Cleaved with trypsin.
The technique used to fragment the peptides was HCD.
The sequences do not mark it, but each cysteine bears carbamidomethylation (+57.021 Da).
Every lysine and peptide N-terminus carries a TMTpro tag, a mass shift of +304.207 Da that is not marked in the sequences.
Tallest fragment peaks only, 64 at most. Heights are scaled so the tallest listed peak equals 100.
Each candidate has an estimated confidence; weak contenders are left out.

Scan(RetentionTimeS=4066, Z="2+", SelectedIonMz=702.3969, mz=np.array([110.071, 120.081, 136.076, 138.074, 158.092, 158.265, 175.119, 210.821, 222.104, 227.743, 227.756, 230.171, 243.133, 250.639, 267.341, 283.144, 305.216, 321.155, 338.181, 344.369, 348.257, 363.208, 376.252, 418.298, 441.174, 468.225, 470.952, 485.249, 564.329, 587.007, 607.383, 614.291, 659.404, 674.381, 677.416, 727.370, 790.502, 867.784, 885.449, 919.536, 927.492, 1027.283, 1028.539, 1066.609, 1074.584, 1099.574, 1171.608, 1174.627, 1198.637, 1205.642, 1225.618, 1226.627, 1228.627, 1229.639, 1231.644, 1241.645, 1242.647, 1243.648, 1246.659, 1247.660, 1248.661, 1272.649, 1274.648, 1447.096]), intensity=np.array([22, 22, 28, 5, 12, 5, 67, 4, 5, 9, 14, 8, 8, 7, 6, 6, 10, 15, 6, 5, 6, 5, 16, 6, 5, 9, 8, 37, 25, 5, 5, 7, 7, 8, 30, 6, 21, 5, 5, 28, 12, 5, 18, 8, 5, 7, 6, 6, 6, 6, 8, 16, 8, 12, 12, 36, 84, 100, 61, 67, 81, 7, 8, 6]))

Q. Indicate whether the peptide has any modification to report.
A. No modification to report.

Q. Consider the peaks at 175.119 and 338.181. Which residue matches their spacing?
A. Peak-to-peak difference 163.062; matches tyrosine (Y), residue mass 163.063.

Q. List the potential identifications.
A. ATSILEFYR, 99%

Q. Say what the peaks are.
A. y(1) at 175.12, y(2) at 338.18, y(3) at 485.25, y(4) at 614.29, y(5) at 727.37, y(7) at 927.49, y(8) at 1028.54, b(1) at 376.25, b(3) at 564.33, b(4) at 677.42, b(5) at 790.50, b(6) at 919.54, b(7) at 1066.61, y(1)-NH3 at 158.09, y(2)-NH3 at 321.16, y(3)-NH3 at 468.23, b(4)-H2O at 659.40, a(1) at 348.26, imm(F) at 120.08, imm(Y) at 136.08, intact tag at 305.22

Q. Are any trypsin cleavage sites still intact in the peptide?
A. Count: 0.